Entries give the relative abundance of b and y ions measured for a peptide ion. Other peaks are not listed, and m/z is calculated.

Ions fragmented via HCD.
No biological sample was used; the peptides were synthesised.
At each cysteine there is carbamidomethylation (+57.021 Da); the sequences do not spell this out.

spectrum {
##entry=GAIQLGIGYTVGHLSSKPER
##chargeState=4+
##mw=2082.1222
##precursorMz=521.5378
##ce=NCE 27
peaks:
129.066 [5](b2) 175.119 [3](y1)
242.150 [41](b3) 318.510 [1](y8+++)
352.190 [2](y6++) 370.208 [10](b4)
370.540 [3](y10+++) 401.214 [7](y3)
404.223 [7](y11+++) 458.577 [5](y12+++)
477.262 [4](y8++) 477.584 [18](y13+++)
483.293 [8](b5) 505.773 [23](y9++)
515.279 [15](y14+++) 529.309 [1](y4)
534.286 [28](y15+++) 540.314 [4](b6)
555.307 [18](y10++) 571.981 [31](y16+++)
605.831 [47](y11++) 614.667 [10](y17+++)
616.341 [2](y5) 652.362 [3](y18+++)
687.362 [18](y12++) 703.373 [5](y6)
710.420 [1](b8) 715.873 [100](y13++)
772.415 [6](y14++) 800.926 [32](y15++)
816.457 [3](y7) 857.468 [13](y16++)
1010.538 [2](y9)
}

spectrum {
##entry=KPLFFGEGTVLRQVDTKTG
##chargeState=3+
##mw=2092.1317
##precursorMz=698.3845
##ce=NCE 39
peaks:
177.087 [100](y2) 226.155 [73](b2)
305.182 [22](y3) 339.239 [47](b3)
406.230 [29](y4) 486.307 [47](b4)
521.257 [7](y5) 633.376 [15](b5)
673.385 [16](b12++) 690.397 [10](b6)
737.414 [8](b13++) 819.440 [8](b7)
844.462 [26](b15++) 876.461 [9](b8)
977.509 [8](b9) 1017.569 [9](y9)
1076.578 [10](b10) 1274.706 [15](y12)
1460.770 [9](y14)
}

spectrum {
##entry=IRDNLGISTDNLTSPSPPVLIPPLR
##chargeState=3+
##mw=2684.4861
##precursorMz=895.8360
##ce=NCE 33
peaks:
175.119 [5](y1) 241.658 [2](y4++)
270.192 [2](b2) 288.203 [1](y2)
335.188 [1](b6++) 385.219 [2](b3)
391.730 [1](b7++) 435.246 [1](b8++)
452.803 [7](y8++) 482.309 [99](y4)
485.769 [1](b9++) 499.262 [3](b4)
501.329 [100](y9++) 543.283 [2](b10++)
544.845 [1](y10++) 593.371 [3](y11++)
595.393 [10](y5) 600.304 [5](b11++)
612.346 [6](b5) 636.887 [2](y12++)
656.846 [8](b12++) 669.368 [6](b6)
707.370 [2](b13++) 708.477 [9](y6)
750.886 [1](b14++) 782.452 [17](b7)
807.545 [3](y7) 842.929 [1](b16++)
869.484 [5](b8) 904.598 [14](y8)
939.981 [1](b18++) 952.528 [1](y18++)
970.532 [2](b9) 989.516 [1](b19++)
1001.651 [17](y9) 1046.058 [1](b20++)
1085.559 [8](b10) 1088.683 [5](y10)
1102.600 [1](b21++) 1185.735 [28](y11)
1199.601 [8](b11) 1272.767 [11](y12)
1312.686 [4](b12) 1373.815 [8](y13)
1413.733 [4](b13) 1486.899 [1](y14)
1500.765 [6](b14) 1684.850 [5](b16)
}

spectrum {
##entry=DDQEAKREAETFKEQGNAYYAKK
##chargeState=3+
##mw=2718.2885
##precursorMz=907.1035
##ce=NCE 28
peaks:
147.113 [22](y1) 231.061 [5](b2)
275.208 [29](y2) 346.245 [22](y3)
359.120 [6](b3) 488.162 [9](b4)
509.308 [17](y4) 559.199 [4](b5)
586.291 [7](y10++) 586.763 [6](b10++)
637.286 [8](b11++) 650.338 [22](y11++)
672.372 [7](y5) 710.821 [15](b12++)
723.872 [12](y12++) 743.409 [7](y6)
774.396 [17](y13++) 774.868 [100](b13++)
839.389 [49](b14++) 843.396 [4](b7)
857.452 [10](y7) 874.436 [12](y15++)
903.419 [51](b15++) 914.473 [41](y8)
931.929 [8](b16++) 972.438 [5](b8)
988.951 [8](b17++) 1024.469 [15](b18++)
1042.532 [25](y9) 1106.001 [33](b19++)
1116.574 [7](y19++) 1171.574 [38](y10)
1187.533 [31](b20++) 1223.051 [47](b21++)
1273.566 [5](b11) 1287.099 [20](b22++)
1299.669 [9](y11) 1420.634 [4](b12)
}

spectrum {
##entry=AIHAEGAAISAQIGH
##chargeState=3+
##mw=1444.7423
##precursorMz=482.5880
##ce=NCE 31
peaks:
156.077 [63](y1) 185.128 [3](b2)
213.098 [65](y2) 227.624 [3](y4++)
263.143 [3](y5++) 290.148 [1](b6++)
306.659 [6](y6++) 322.187 [18](b3)
325.666 [4](b7++) 326.182 [42](y3)
361.185 [5](b8++) 363.201 [4](y7++)
393.224 [13](b4) 417.727 [1](b9++)
454.241 [18](y4) 461.243 [9](b10++)
462.749 [2](y10++) 522.267 [12](b5)
525.278 [31](y5) 579.289 [14](b6)
612.310 [86](y6) 631.318 [1](y13++)
650.326 [57](b7) 687.860 [1](y14++)
721.363 [100](b8) 725.394 [7](y7)
796.431 [1](y8) 834.447 [7](b9)
921.479 [1](b10)
}

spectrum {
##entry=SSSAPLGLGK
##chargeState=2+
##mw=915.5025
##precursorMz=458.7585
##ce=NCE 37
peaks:
147.113 [10](y1) 175.071 [31](b2)
204.134 [29](y2) 244.166 [1](y5++)
262.103 [5](b3) 292.692 [41](y6++)
317.218 [16](y3) 328.211 [1](y7++)
333.140 [1](b4) 374.240 [62](y4)
487.324 [23](y5) 584.377 [100](y6)
655.414 [16](y7) 742.446 [18](y8)
829.478 [2](y9)
}

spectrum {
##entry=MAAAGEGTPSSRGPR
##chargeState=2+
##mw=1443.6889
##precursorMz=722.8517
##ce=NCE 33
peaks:
175.119 [18](y1) 203.085 [49](b2)
272.172 [10](y2) 274.122 [91](b3)
329.193 [29](y3) 345.159 [14](b4)
378.709 [21](y7++) 402.181 [10](b5)
457.744 [100](y9++) 531.223 [10](b6)
550.776 [12](y11++) 586.294 [20](y12++)
621.813 [43](y13++) 657.331 [18](y14++)
756.411 [34](y7) 857.459 [8](y8)
914.480 [24](y9) 1100.544 [23](y11)
1116.510 [15](b12) 1171.581 [11](y12)
}

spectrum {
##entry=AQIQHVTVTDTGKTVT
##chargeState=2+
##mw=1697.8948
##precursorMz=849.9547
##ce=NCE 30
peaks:
110.071 [12](imm(H)) 200.103 [100](b2)
313.187 [28](b3) 320.182 [4](y3)
441.246 [10](b4) 448.277 [12](y4)
505.298 [8](y5) 547.285 [5](b10++)
578.305 [59](b5) 606.346 [18](y6)
677.373 [90](b6) 690.367 [9](b13++)
721.373 [4](y7) 740.891 [74](b14++)
750.407 [7](y14++) 778.421 [28](b7)
790.426 [27](b15++) 822.420 [17](y8)
877.489 [40](b8) 921.489 [8](y9)
978.537 [17](b9) 1022.536 [29](y10)
1093.564 [40](b10) 1121.605 [21](y11)
1194.611 [20](b11) 1251.633 [35](b12)
1258.664 [20](y12) 1379.728 [11](b13)
1499.806 [5](y14)
}

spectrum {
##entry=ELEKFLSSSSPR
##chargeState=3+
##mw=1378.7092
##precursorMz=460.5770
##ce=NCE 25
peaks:
136.589 [1](y2++) 175.119 [4](y1)
180.106 [2](y3++) 223.622 [4](y4++)
243.134 [6](b2) 267.138 [10](y5++)
272.172 [20](y2) 310.654 [9](y6++)
359.204 [36](y3) 367.196 [1](y7++)
440.730 [3](y8++) 446.236 [81](y4)
500.271 [3](b4) 504.777 [17](y9++)
533.268 [93](y5) 569.299 [30](y10++)
620.300 [100](y6) 625.841 [5](y11++)
647.340 [6](b5) 733.384 [7](y7)
760.424 [4](b6) 847.456 [1](b7)
880.452 [10](y8) 934.488 [1](b8)
}

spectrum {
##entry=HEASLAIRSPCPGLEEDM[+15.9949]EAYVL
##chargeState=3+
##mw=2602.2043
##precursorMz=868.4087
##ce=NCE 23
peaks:
132.102 [6](y1) 231.170 [24](y2)
267.109 [7](b2) 611.803 [64](b11++)
688.841 [8](b13++) 745.383 [46](b14++)
809.904 [28](b15++) 874.425 [11](b16++)
931.939 [25](b17++) 1005.456 [14](b18++)
1069.978 [22](b19++) 1105.496 [100](b20++)
1187.028 [62](b21++) 1236.562 [7](b22++)
}

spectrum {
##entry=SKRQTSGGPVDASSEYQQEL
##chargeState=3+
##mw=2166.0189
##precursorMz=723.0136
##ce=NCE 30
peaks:
132.102 [29](y1) 216.134 [2](b2)
261.145 [9](y2) 389.203 [8](y3)
401.712 [3](b8++) 450.238 [6](b9++)
499.773 [14](b10++) 500.294 [5](b4)
517.262 [2](y4) 557.286 [25](b11++)
592.805 [13](b12++) 601.342 [3](b5)
636.321 [22](b13++) 679.837 [13](b14++)
680.325 [9](y5) 688.374 [2](b6)
744.358 [100](b15++) 802.417 [8](b8)
825.890 [43](b16++) 889.919 [38](b17++)
953.948 [22](b18++) 998.538 [8](b10)
1018.469 [9](b19++) 1113.565 [10](b11)
1184.602 [4](b12) 1271.634 [2](b13)
1487.708 [3](b15)
}